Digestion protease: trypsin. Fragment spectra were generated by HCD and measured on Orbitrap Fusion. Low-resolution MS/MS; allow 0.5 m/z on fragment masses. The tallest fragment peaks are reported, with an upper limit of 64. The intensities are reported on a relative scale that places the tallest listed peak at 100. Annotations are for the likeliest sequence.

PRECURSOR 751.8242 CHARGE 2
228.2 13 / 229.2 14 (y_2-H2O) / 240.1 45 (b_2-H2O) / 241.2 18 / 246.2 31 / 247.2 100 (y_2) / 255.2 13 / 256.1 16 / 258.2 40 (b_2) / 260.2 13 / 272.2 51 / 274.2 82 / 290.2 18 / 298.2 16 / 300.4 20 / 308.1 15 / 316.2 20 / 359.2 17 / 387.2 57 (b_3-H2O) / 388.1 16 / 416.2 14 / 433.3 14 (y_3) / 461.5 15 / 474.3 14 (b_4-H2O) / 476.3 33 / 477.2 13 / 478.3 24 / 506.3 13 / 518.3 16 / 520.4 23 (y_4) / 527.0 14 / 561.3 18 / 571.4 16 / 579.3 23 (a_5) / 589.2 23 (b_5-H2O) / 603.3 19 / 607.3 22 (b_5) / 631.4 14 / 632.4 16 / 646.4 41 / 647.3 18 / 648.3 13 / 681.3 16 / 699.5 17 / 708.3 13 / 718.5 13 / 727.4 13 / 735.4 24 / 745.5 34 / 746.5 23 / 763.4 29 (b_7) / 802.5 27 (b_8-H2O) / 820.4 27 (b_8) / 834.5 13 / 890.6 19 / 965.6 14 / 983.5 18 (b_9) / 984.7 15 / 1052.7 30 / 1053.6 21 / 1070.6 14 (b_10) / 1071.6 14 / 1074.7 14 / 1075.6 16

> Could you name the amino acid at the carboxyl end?
Aspartate (D)

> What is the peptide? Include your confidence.
EQFSDGVGYSWID
Confidence: 99%
Not ruled out: -

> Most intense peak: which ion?
Assignment for m/z 247.2: y_2, i.e. the last 2 residues (ID), charge 1+.

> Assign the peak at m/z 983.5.
Peak m/z 983.5 -> b_9: the first 9 residues (EQFSDGVGY), charge 1+.

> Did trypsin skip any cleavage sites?
None were missed.